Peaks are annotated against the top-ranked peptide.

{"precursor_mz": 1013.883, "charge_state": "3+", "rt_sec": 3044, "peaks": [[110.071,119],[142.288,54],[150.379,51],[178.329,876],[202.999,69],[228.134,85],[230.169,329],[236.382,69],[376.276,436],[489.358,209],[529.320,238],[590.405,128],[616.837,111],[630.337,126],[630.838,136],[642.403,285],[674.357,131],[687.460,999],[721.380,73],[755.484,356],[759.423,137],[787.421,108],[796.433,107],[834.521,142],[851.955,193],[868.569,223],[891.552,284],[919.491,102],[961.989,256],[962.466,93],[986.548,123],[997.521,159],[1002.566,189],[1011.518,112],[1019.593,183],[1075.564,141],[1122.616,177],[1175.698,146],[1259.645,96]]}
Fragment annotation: y1 376.276, y2 489.358, y3 590.405, y4 687.460, y5 834.521, y6 891.552, y7 1019.593, y9 1175.698, b3 228.134, b9 1122.616, b10++ 630.337, b14++ 787.421, y7-NH3 1002.566, b12-H2O++ 721.380, imm(H) 110.071, tag ion 230.169, b10++ 13C 630.838
ID: VGAVDADK[+229.1629]HHSLGGQYGVQGFPTIK[+229.1629] [0.99]
Modified residues: a TMT 6/10/11-plex tag on K8 and a TMT 6/10/11-plex tag on K25; Formula: C131[13C]8H217N35[15N]2O39; Calculated monoisotopic mass: 3038.6343 Da; Intensity explained: 49%; Backbone bonds with an ion: 12 of 24; Residues whose order the peaks leave open: V1-A3, V4-H9, S11-G14, Q15-Y16, G17-V18

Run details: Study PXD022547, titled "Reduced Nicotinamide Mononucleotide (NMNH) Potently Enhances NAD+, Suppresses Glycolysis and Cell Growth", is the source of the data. The sample analysed here came from Homo sapiens. Recorded for this sample: material: cultured cells. Cleaved with trypsin. The measurements used Orbitrap Fusion Lumos as the mass spectrometer and HCD for fragmentation.